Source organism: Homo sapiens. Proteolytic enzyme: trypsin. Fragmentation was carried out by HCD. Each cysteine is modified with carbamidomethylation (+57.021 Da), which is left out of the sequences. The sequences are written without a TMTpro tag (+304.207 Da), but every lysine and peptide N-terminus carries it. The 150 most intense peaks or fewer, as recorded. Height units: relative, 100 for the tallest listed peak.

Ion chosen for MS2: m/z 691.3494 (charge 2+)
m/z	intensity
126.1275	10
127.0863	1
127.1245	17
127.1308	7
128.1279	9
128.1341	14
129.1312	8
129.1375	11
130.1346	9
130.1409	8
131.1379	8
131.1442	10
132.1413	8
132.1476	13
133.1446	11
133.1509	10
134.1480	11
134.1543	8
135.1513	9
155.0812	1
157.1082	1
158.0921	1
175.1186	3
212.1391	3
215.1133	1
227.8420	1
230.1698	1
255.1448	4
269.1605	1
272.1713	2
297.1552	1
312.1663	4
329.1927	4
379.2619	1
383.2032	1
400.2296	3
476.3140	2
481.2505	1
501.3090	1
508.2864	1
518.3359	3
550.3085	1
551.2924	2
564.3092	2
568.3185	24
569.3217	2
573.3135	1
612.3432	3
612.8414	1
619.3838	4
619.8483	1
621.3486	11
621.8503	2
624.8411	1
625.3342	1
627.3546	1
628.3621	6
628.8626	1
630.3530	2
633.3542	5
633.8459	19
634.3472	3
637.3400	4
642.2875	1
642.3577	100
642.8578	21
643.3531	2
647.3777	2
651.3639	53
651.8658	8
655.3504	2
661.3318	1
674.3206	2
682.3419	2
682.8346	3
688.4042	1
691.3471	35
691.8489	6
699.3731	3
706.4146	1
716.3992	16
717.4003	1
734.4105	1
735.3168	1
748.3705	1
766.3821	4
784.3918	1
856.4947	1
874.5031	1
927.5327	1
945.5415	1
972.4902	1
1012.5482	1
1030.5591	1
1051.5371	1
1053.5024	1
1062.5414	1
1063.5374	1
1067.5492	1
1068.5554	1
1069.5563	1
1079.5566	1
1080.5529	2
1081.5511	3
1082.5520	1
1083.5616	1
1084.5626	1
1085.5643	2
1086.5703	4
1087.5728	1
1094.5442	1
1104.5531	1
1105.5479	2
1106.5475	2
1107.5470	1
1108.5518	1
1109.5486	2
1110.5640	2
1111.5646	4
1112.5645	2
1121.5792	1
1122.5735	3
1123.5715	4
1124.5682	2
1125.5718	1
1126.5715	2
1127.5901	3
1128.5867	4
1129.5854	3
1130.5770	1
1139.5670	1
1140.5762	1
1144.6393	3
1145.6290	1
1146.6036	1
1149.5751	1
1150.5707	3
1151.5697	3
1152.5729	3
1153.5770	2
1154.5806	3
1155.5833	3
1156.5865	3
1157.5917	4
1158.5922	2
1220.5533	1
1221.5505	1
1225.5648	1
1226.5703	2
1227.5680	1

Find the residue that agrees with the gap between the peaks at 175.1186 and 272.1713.
Gap 97.0527: proline (P), residue mass 97.0528.

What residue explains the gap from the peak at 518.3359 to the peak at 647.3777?
The separation is 129.0418, consistent with glutamate (E) at residue mass 129.0426.

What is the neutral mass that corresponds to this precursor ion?
1380.684 Da, the result of (m/z minus 1.00728) times 2.

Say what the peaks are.
175.1186 y1 | 272.1713 y2 | 329.1927 y3 | 400.2296 y4 | 568.3185 y6 | 735.3168 y7 | 518.3359 b2 | 647.3777 b3 | 1053.5024 b7 | 157.1082 y1-H2O | 158.0921 y1-NH3 | 255.1448 y2-NH3 | 312.1663 y3-NH3 | 383.2032 y4-NH3 | 551.2924 y6-NH3 | 637.3400 y7-H3PO4 | 766.3821 y8-H3PO4 | 501.3090 b2-NH3 | 630.3530 b3-NH3 | 716.3992 b4-H3PO4 | 1012.5482 b8-H3PO4 | 619.3838 a3 | 642.3577 precursor-H3PO4²⁺ | 682.3419 precursor-H2O²⁺ | 682.8346 precursor-NH3²⁺ | 691.3471 precursor²⁺ | 127.0863 internal-GP-CO | 155.0812 internal-GP | 297.1552 internal-PAAG | 126.1275 reporter ion | 127.1245 reporter ion | 127.1308 reporter ion | 128.1279 reporter ion | 128.1341 reporter ion | 129.1312 reporter ion | 129.1375 reporter ion | 130.1346 reporter ion | 130.1409 reporter ion | 131.1379 reporter ion | 131.1442 reporter ion | 132.1413 reporter ion | 132.1476 reporter ion | 133.1446 reporter ion | 133.1509 reporter ion | 134.1480 reporter ion | 134.1543 reporter ion | 135.1513 reporter ion | 569.3217 y6 M+1 | 642.8578 precursor-H3PO4²⁺ M+1 | 691.8489 precursor²⁺ M+1 | 717.4003 b4-H3PO4 M+1

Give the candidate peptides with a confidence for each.
GRES(ph)PAAGPR - firm

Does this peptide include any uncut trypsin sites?
Yes, 1; the enzyme did not cut after R2.